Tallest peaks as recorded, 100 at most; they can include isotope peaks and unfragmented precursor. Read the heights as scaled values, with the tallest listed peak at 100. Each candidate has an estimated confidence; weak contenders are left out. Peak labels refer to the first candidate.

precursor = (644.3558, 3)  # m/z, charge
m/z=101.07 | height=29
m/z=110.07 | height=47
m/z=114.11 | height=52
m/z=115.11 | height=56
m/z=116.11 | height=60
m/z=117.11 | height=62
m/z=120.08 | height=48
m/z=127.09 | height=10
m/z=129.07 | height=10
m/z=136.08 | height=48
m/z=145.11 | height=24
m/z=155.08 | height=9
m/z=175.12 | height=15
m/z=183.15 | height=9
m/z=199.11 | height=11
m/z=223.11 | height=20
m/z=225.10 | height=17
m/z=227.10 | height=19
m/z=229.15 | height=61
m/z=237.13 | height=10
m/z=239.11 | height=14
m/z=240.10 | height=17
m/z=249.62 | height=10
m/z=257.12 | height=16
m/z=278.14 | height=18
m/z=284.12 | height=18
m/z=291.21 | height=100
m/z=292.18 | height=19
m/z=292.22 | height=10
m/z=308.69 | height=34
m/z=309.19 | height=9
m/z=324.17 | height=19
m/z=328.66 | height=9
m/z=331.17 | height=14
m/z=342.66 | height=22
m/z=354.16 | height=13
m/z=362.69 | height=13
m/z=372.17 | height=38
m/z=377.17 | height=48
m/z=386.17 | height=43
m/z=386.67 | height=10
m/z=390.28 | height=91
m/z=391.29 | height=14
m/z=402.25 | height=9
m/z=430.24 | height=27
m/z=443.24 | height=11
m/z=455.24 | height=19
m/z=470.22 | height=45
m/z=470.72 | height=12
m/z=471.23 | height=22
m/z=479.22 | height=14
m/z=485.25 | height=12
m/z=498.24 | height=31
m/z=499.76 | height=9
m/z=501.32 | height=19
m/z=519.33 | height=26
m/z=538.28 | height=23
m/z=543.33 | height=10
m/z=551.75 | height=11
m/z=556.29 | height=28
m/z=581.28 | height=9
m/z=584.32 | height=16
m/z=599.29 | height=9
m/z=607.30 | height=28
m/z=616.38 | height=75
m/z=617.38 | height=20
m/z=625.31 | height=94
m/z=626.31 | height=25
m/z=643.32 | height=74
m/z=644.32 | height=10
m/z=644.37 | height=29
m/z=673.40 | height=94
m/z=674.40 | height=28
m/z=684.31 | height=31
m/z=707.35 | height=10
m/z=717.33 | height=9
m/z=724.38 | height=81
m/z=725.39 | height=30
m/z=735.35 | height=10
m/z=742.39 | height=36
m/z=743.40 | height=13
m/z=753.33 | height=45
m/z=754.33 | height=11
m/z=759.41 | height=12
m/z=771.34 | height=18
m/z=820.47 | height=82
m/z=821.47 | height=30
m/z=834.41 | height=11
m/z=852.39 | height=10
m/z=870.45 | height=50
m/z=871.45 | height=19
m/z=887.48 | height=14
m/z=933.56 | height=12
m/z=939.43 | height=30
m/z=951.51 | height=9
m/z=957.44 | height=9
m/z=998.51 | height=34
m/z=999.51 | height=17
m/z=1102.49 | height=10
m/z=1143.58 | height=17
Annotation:
101.07 → immonium Q
114.11 → tag reporter
115.11 → tag reporter
116.11 → tag reporter
117.11 → tag reporter
120.08 → immonium F
127.09 → int(GP-28)
136.08 → immonium Y
145.11 → tag ion
155.08 → int(GP)
199.11 → int(PE-28)
227.10 → int(PE)
257.12 → int(QQ)
284.12 → int(GPE)
291.21 → y1
292.18 → b1
292.22 → y1 13C
308.69 → y4(2+)
309.19 → y4(2+) 13C
390.28 → y2
391.29 → y2 13C
455.24 → b2
501.32 → y3-18
519.33 → y3
538.28 → b3-18
556.29 → b3
616.38 → y4
617.38 → y4 13C
625.31 → b4-18
626.31 → b4-18 13C
673.40 → y5
674.40 → y5 13C
724.38 → b5-18
725.39 → b5-18 13C
742.39 → b5
743.40 → b5 13C
820.47 → y6
821.47 → y6 13C
870.45 → b6
871.45 → b6 13C
933.56 → y7
998.51 → b7
999.51 → b7 13C
Peptide: (itraq4)-FYTSVQQIFGPEVK(itraq4)
Match probability: 99%
Other contenders: none
Mods: an iTRAQ 4-plex tag on the N-terminus and an iTRAQ 4-plex tag on K14
Formula: C86[13C]6H139N19[15N]2O24
Monoisotopic mass: 1930.0444 Da
Precursor mass error: +0.6 ppm
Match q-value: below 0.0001
From protein: WD repeat-containing protein 64 (Wdr64, Q9D565)
Measured neutral mass: 1930.046 Da
Residues the ladder does not order: S4-V5

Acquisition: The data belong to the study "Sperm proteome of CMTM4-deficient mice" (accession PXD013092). The specimen is from Mus musculus. The peptides result from digestion with trypsin. The experiment used Q Exactive as its mass spectrometer.